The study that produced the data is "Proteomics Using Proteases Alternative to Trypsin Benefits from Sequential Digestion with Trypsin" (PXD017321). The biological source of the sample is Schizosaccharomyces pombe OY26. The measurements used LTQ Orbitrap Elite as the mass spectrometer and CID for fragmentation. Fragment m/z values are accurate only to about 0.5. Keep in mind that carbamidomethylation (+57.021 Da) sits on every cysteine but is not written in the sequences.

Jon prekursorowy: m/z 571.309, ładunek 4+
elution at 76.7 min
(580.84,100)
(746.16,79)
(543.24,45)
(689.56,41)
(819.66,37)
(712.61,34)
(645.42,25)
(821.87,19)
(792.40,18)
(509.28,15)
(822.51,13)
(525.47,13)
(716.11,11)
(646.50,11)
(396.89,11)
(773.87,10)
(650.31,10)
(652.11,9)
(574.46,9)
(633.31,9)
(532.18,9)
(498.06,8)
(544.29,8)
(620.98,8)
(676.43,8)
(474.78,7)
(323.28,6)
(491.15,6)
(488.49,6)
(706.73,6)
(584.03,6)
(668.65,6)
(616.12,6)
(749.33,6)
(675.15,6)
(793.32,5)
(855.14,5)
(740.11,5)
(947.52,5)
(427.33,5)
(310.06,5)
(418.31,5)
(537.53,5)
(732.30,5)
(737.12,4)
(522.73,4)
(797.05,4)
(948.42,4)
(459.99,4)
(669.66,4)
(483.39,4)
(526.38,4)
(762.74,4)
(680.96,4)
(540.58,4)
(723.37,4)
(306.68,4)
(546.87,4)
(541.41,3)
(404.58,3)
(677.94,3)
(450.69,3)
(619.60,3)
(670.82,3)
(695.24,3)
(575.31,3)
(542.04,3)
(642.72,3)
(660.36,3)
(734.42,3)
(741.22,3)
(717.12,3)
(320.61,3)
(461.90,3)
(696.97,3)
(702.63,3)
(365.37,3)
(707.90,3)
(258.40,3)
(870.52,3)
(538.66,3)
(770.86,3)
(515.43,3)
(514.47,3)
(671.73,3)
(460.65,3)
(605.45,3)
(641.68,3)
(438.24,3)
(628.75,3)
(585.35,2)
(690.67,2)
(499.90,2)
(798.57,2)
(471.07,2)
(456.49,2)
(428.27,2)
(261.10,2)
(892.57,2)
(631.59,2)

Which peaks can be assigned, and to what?
  261.10 y2+
  396.89 y7++
  543.24 b5+
  544.29 b5+ 13C
  574.46 y5+
  575.31 y5+ 13C
  580.84 y15+++
  633.31 b11++
  645.42 y6+
  646.50 y6+ 13C
  652.11 y11++
  689.56 b12++
  712.61 b19+++
  716.11 y12++
  746.16 b13++
  773.87 y13++
  792.40 y7+
  793.32 y7+ 13C
  819.66 b14++
  821.87 y14++

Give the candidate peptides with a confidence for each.
1) DKEGIPPDQQRLIFAGKQLE: 99%

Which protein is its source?
Ubiquitin-ribosomal protein eL40A fusion protein (ubi1, P0CH06), residues 32 to 51 (other genes whose proteins hold it: 3).

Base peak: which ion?
The ion observed at m/z 580.84 is y15+++. It represents the last 15 residues (PPDQQRLIFAGKQLE), charge 3+.

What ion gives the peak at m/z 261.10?
The annotation at m/z 261.10 is y2+, which stands for the last 2 residues (LE), charge 1+.